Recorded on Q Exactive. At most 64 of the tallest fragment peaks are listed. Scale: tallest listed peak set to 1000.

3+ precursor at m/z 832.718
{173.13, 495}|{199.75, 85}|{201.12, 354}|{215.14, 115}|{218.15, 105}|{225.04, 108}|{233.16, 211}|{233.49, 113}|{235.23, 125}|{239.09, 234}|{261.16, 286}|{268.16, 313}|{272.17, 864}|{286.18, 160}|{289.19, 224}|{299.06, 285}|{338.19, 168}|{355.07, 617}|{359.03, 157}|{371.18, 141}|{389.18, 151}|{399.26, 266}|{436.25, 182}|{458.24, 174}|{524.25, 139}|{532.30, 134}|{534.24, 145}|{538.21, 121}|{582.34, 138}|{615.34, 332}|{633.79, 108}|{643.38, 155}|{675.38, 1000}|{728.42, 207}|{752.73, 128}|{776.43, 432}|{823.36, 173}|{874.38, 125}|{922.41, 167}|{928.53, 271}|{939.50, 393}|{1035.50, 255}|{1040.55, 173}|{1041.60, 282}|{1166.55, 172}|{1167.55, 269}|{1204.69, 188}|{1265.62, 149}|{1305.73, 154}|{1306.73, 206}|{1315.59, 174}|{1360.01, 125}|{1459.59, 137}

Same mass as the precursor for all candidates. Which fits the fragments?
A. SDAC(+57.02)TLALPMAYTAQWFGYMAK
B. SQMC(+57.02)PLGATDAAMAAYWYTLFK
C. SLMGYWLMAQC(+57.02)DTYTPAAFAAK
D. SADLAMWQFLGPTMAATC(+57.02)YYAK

Answer: C

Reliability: very high
Labelled peaks: 173.13 = a2; 201.12 = b2; 218.15 = y2; 289.19 = y3; 338.19 = y7^2+; 371.18 = b4-H2O; 389.18 = b4; 436.25 = y4; 458.24 = int(PAAFA); 534.24 = b5-H2O; 538.21 = int(MGYW); 675.38 = y7; 776.43 = y8; 823.36 = y15^2+; 939.50 = y9; 1035.50 = b9-H2O; 1040.55 = y10; 1315.59 = y12